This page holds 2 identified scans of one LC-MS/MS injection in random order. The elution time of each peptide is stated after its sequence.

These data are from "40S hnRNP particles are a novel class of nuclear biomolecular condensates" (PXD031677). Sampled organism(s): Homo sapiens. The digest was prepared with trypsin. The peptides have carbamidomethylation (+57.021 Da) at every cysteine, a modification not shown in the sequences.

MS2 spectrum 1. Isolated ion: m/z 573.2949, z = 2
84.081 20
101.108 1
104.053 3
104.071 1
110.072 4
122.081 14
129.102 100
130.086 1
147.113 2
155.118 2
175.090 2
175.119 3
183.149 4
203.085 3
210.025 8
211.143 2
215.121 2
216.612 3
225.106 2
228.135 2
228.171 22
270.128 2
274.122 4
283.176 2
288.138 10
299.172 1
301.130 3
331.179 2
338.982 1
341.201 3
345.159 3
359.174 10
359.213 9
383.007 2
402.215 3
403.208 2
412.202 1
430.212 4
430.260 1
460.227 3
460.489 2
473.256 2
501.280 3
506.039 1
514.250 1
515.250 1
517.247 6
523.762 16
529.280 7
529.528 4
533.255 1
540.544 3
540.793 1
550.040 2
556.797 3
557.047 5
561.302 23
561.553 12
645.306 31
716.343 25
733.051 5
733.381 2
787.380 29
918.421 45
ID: VKMAAAGGGGGGGR, probability 99%
Identified fragments:
175.119 y1+
403.208 y5+
460.227 y6+
517.247 y7+
645.306 y9+
716.343 y10+
787.380 y11+
918.421 y12+
523.762 y13++
228.171 b2+
359.213 b3+
515.250 y13-NH3++
211.143 b2-NH3+
341.201 b3-H2O+
175.090 int. MA-CO
203.085 int. MA
274.122 int. MAA
331.179 int. KMA
345.159 int. MAAA
402.215 int. KMAA
84.081 immonium K-NH3
101.108 immonium K
104.053 immonium M
Elution time: 11.5 minutes

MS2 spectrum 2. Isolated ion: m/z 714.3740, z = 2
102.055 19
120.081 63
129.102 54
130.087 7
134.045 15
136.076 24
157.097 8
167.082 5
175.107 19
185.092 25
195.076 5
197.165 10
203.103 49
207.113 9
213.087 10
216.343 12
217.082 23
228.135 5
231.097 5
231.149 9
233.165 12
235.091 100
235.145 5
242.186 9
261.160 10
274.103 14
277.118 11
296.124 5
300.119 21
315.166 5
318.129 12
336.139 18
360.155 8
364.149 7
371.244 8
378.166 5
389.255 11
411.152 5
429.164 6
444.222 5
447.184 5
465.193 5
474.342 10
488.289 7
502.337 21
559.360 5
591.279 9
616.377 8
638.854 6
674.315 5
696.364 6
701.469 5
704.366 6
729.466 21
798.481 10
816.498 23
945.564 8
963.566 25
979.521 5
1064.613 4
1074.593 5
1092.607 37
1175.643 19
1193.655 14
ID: KLFIGGLSFETTD, probability 99%
Identified fragments:
134.045 y1+
235.091 y2+
336.139 y3+
242.186 b2+
389.255 b3+
502.337 b4+
559.360 b5+
616.377 b6+
729.466 b7+
816.498 b8+
963.566 b9+
1092.607 b10+
1193.655 b11+
217.082 y2-H2O+
318.129 y3-H2O+
371.244 b3-H2O+
798.481 b8-H2O+
1074.593 b10-H2O+
1175.643 b11-H2O+
638.854 b12-H2O++
474.342 a4+
701.469 a7+
1064.613 a10+
175.107 int. TT-CO
185.092 int. TT-H2O
203.103 int. TT
213.087 int. ET-H2O
228.135 int. IGG
231.097 int. ET
233.165 int. LF-CO
261.160 int. LF
277.118 int. FE
315.166 int. GGLS
360.155 int. FET-H2O
364.149 int. SFE
378.166 int. FET
102.055 immonium E
120.081 immonium F
Elution time: 47.5 minutes